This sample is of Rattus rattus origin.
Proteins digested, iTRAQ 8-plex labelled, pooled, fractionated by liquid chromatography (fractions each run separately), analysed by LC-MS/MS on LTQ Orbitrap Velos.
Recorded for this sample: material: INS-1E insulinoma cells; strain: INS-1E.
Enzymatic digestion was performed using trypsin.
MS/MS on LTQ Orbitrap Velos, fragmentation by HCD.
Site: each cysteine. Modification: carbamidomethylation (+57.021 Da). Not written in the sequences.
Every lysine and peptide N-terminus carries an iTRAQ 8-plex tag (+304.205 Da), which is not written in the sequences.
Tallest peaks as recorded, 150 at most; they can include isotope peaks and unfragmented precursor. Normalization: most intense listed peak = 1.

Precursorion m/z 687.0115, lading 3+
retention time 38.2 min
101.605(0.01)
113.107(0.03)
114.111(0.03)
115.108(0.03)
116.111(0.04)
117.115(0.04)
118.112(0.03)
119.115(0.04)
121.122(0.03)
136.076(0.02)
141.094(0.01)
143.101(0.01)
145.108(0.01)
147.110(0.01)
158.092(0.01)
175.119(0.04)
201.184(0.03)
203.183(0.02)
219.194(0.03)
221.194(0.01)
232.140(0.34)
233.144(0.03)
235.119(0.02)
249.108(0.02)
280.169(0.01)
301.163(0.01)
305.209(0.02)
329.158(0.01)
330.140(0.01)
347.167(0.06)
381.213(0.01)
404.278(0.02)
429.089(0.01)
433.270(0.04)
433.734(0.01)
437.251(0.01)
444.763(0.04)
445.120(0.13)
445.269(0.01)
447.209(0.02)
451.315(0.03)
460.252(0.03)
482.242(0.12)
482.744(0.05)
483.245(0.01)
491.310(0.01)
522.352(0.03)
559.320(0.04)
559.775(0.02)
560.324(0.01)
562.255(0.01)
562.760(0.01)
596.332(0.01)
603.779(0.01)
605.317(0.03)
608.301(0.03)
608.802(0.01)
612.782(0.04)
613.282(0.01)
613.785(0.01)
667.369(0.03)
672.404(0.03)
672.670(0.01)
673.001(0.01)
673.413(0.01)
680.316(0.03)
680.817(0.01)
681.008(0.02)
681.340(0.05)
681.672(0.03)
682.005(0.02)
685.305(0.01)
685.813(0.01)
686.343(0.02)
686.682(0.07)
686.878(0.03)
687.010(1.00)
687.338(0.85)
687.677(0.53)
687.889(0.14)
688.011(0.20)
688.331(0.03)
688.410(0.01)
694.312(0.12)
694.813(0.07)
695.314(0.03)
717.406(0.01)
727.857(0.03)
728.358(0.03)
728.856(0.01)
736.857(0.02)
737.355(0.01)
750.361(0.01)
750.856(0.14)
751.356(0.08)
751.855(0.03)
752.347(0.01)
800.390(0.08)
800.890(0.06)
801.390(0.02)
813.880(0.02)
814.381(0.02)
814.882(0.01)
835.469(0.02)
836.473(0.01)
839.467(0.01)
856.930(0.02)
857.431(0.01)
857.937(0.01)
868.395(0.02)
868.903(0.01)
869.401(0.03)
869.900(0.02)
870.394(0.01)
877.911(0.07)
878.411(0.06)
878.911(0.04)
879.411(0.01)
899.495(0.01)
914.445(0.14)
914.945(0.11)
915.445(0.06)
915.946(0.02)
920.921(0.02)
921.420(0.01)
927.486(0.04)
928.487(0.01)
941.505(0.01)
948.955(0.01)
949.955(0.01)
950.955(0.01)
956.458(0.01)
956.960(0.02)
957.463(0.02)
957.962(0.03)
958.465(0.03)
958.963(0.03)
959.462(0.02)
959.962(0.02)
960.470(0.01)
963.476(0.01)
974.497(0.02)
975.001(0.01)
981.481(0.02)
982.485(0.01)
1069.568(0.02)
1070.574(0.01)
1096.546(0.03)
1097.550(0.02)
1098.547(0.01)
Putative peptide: QGDRSDCTYIVLN(deam)GR (prob. 99%)
Modified residues: deamidation on N13; Formula: C78[13C]7H139N26[15N]O30S; Monoisotopic mass: 2058.0107 Da; Precursor mass error: +1.0 ppm; Share of listed intensity explained: 75%; Bond coverage: 12 of 14; From protein: Patatin-like phospholipase domain containing 6 (Pnpla6, M0R715); Location: 644-658
Fragment ions: 113.107 [tag reporter] | 114.111 [tag reporter] | 115.108 [tag reporter] | 116.111 [tag reporter] | 117.115 [tag reporter] | 118.112 [tag reporter] | 119.115 [tag reporter] | 121.122 [tag reporter] | 136.076 [immonium Y] | 158.092 [y1-NH3] | 175.119 [y1] | 232.140 [y2] | 233.144 [y2 13C] | 305.209 [whole tag] | 329.158 [y3-H2O] | 330.140 [y3-NH3] | 347.167 [y3] | 381.213 [b4++] | 433.270 [b1] | 460.252 [y4] | 482.242 [b6++] | 482.744 [b6++ 13C] | 483.245 [b6++ 13C2] | 559.320 [y5] | 560.324 [y5 13C] | 562.255 [b7++] | 562.760 [b7++ 13C] | 603.779 [b8-H2O++] | 605.317 [b3] | 612.782 [b8++] | 613.282 [b8++ 13C] | 613.785 [b8++ 13C2] | 672.404 [y6] | 673.413 [y6 13C] | 681.008 [precursor-H2O+++] | 681.340 [precursor-NH3+++] | 681.672 [precursor-NH3+++ 13C] | 682.005 [precursor-NH3+++ 13C2] | 685.305 [b9-H2O++] | 685.813 [b9-H2O++ 13C] | 687.010 [precursor+++] | 687.338 [precursor+++ 13C] | 687.677 [precursor+++ 13C2] | 688.011 [precursor+++ 13C3] | 694.312 [b9++] | 694.813 [b9++ 13C] | 695.314 [b9++ 13C2] | 727.857 [y12++] | 728.358 [y12++ 13C] | 728.856 [y12++ 13C2] | 750.856 [b10++] | 751.356 [b10++ 13C] | 751.855 [b10++ 13C2] | 752.347 [b10++ 13C3] | 800.390 [b11++] | 800.890 [b11++ 13C] | 801.390 [b11++ 13C2] | 813.880 [y14++] | 814.381 [y14++ 13C] | 814.882 [y14++ 13C2] | 835.469 [y7] | 836.473 [y7 13C] | 856.930 [b12++] | 857.431 [b12++ 13C] | 857.937 [b12++ 13C2] | 914.445 [b13++] | 914.945 [b13++ 13C] | 915.445 [b13++ 13C2] | 915.946 [b13++ 13C3] | 963.476 [b6] | 1096.546 [y9] | 1097.550 [y9 13C] | 1098.547 [y9 13C2]